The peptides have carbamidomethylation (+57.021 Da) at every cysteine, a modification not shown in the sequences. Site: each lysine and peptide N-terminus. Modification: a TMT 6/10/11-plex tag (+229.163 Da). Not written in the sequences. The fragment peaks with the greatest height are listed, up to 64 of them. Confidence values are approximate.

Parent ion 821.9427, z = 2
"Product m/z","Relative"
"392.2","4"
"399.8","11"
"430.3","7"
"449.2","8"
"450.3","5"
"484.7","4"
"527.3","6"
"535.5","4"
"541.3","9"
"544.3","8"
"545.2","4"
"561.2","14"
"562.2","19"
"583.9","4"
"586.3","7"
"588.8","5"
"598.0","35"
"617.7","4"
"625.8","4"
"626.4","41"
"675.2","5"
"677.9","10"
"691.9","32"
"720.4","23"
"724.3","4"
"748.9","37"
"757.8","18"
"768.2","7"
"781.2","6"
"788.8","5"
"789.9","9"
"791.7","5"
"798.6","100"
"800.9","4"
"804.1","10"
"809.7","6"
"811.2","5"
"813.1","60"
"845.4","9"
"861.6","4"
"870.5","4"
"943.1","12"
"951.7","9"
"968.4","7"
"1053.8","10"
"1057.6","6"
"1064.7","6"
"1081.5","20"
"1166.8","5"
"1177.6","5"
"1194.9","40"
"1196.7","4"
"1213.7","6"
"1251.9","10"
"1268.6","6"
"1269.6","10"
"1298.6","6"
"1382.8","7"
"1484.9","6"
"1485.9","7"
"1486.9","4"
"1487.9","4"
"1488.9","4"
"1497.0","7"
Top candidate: AERPDGLILGMGGQ
Match probability: 99%
PTMs: only the fixed ones; Monoisotopic mass: 1641.8711 Da; Mass error: -0.2 ppm; Intensity explained: 67%; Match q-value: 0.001; Source protein: Carbamoyl-phosphate synthase [ammonia], mitochondrial (Cps1, Q8C196); Protein positions: 498-511; Taxon: Mus musculus; Measured neutral mass: 1641.871 Da; Termini: one end was not made by the enzyme; Order not shown by the fragments: A1-E2, P4-D5, G6-L7
Fragment annotation:
392.2	y4
430.3	b2
449.2	y5
541.3	b8++
544.3	y6-H2O
562.2	y6
586.3	b3
598.0	b9++
626.4	b10++
675.2	y7
691.9	b11++
720.4	b12++
748.9	b13++
798.6	b5
813.1	p-H2O++
845.4	y9
968.4	b7
1057.6	y11
1064.7	b8-NH3
1081.5	b8
1177.6	b9-NH3
1194.9	b9
1196.7	y12-NH3
1213.7	y12
1251.9	b10
1382.8	b11

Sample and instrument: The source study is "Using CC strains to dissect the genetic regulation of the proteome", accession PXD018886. The sample derives from Mus musculus. Sample conditions: material: liver; strain: Collaborative Cross inbred strains (mixed); mixed: 10 Collaborative Cross mice of both sexes plus pooled reference channel. Proteins were digested with trypsin. Fragmentation: CID; instrument: Orbitrap Fusion Lumos. Low-resolution MS/MS; allow 0.5 m/z on fragment masses.